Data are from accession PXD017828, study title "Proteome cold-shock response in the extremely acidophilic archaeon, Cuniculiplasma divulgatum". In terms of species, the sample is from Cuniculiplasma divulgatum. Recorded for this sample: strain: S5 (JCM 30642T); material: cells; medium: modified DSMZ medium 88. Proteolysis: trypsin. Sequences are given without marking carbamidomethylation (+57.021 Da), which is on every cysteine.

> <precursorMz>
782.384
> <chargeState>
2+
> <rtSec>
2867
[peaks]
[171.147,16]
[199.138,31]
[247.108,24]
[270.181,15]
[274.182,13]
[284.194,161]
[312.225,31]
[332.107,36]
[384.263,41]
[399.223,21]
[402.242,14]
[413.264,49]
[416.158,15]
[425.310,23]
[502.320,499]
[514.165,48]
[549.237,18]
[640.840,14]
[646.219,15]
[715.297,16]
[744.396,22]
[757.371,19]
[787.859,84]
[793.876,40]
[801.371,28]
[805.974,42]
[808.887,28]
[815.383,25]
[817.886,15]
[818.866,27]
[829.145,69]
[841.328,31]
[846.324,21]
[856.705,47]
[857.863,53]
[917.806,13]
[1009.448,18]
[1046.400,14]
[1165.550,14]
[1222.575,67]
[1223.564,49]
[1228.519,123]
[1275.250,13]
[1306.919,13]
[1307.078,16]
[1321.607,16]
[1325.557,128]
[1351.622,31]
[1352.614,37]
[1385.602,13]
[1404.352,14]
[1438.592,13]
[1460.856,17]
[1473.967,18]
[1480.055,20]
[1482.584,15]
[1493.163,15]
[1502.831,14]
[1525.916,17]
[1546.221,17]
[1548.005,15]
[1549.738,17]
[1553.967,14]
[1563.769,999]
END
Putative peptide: VIEGYEEQDVINR
Match confidence: probable
Alternatives: none in contention
Modified residues: none
Molecular formula: C67H106N18O25
Protein: Phosphoenolpyruvate carboxykinase [GTP] (pckG, A0A1N5VCX2)
Position in protein: 57-69
Observed mass: 1562.753 Da
Assigned peaks: {"399.223": "b4", "402.242": "y3", "744.396": "y6", "1165.550": "y9", "1222.575": "y10", "1351.622": "y11", "1352.614": "y11 M+1", "1563.769": "p"}